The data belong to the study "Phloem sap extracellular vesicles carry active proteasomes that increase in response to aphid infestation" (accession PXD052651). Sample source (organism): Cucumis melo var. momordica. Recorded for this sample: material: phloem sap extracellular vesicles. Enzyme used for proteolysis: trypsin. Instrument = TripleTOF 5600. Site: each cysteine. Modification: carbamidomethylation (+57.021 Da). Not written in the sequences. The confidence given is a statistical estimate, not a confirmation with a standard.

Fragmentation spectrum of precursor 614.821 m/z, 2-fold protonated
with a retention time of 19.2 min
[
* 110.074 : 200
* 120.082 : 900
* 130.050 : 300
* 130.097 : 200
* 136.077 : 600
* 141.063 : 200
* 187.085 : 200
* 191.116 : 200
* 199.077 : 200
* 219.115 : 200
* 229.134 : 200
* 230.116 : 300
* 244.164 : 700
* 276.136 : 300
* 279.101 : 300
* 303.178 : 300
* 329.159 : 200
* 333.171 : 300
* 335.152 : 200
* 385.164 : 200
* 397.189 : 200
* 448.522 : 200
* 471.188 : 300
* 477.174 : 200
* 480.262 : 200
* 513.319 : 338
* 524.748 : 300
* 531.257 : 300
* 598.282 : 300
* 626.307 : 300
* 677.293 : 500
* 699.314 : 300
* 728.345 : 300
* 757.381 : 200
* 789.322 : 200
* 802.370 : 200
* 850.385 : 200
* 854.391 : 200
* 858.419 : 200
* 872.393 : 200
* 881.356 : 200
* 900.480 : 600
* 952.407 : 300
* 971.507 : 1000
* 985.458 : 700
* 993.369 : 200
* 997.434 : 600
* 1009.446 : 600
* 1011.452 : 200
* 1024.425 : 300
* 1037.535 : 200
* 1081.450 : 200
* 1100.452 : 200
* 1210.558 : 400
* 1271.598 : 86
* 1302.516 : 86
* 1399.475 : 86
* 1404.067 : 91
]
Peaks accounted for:
244.164,y2 +PK
900.480,y8
971.507,y9 +A
329.159,b3 +AWA
872.393,b8
985.458,b9 +I
854.391,b8-H2O
Interpretation: AWAGKDENIPK
Confidence: 0.90
Modified residues: none
Matched intensity: 21%
Source protein: Fructose-bisphosphate aldolase (E5676_scaffold202G001050, A0A5D3C653)
Species: Cucumis melo